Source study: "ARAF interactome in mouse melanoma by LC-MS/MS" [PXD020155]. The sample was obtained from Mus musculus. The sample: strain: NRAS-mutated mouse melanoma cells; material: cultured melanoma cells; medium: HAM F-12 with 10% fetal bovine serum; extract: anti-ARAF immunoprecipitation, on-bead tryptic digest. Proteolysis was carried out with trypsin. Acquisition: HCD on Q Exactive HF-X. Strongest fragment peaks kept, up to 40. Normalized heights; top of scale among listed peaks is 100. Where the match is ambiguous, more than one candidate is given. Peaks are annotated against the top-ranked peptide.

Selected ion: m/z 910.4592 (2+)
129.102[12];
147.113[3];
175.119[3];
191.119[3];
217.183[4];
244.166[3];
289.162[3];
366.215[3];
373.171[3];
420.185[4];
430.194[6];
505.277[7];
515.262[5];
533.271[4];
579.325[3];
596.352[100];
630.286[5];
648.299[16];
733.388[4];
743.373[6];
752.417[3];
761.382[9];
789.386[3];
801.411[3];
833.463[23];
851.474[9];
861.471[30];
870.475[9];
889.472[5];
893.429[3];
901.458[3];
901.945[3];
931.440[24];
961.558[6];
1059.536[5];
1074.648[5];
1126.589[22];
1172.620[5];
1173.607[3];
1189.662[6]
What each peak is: 175.12 [y1]; 289.16 [y3]; 596.35 [y6]; 931.44 [y9]; 1059.54 [y10]; 1172.62 [y11]; 801.41 [y16²⁺]; 420.19 [b5]; 533.27 [b6]; 648.30 [b7]; 761.38 [b8]; 889.47 [b9]; 579.33 [y6-NH3]; 833.46 [y9-H3PO4]; 961.56 [y10-H3PO4]; 1074.65 [y11-H3PO4]; 1189.66 [y12-H3PO4]; 752.42 [y16-H3PO4²⁺]; 515.26 [b6-H2O]; 630.29 [b7-H2O]; 743.37 [b8-H2O]; 1126.59 [b12-H3PO4]; 191.12 [a2]; 505.28 [a6]; 733.39 [a8]; 861.47 [parent-H3PO4²⁺]; 901.46 [parent-H2O²⁺]; 901.95 [parent-NH3²⁺]; 373.17 [int. SGID]
Best hit: AFGSGIDIKPGT[+79.9663]PPIGGR, probability 0.99
PTMs: phosphorylation on T12
Formula: C78H127N22O26P
Calculated monoisotopic mass: 1818.9029 Da
Mass error: +0.5 ppm
Explained intensity: 85%
Cleavages seen: 9 of 17
Protein match: Protein PRRC2C (Prrc2c, Q3TLH4)
Protein positions: 2614-2631
Species: Mus musculus
Order not fixed by the main ion series: A1-F2, G3-G5, P10-T12, P13-I15